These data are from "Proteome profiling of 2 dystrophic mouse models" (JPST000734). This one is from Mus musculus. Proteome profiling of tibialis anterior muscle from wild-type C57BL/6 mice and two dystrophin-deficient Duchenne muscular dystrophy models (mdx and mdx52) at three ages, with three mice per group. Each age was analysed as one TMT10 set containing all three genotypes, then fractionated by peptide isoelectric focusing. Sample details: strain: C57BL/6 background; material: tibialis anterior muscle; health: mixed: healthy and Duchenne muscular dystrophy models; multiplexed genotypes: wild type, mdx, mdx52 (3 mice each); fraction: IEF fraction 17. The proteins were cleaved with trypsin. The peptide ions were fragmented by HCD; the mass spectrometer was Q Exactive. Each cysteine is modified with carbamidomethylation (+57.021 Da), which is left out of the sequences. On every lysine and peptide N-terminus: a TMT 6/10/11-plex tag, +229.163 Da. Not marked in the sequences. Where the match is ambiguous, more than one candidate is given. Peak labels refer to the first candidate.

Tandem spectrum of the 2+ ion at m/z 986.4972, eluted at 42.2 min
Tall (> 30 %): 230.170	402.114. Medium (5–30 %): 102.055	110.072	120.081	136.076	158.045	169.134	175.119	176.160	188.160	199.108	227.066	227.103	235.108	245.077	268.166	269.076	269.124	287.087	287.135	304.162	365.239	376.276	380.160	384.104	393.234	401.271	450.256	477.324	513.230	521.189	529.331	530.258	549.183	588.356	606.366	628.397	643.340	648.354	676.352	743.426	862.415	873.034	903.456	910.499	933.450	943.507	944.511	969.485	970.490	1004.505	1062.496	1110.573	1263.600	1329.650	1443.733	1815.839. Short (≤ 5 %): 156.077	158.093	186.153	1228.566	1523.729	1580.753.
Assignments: 175.119 y1 +R; 304.162 y2 +E; 530.258 y4 +PE; 643.340 y5 +I; 910.499 y8 +PVA; 1110.573 y10 +AE; 393.234 b1 +Y; 450.256 b2 +G; 676.352 b4 +PE; 862.415 b6 +GE; 933.450 b7 +A; 1062.496 b8 +E; 1329.650 b11 +PVA; 158.093 y1-NH3; 287.135 y2-NH3; 513.230 y4-NH3; 365.239 a1; 648.354 a4; 268.166 internal PVA; 102.055 imm(E); 136.076 imm(Y); 230.170 tag ion
Peptide: YGPEGEAEPVAIPEER (secure)
Molecular formula: C84[13C]4H135N20[15N]O30 | Theoretical neutral mass: 1970.9788 Da | Precursor error: +0.5 ppm | Explained intensity: 45% | Backbone bonds with an ion: 10 of 15 | Protein's organism: Mus musculus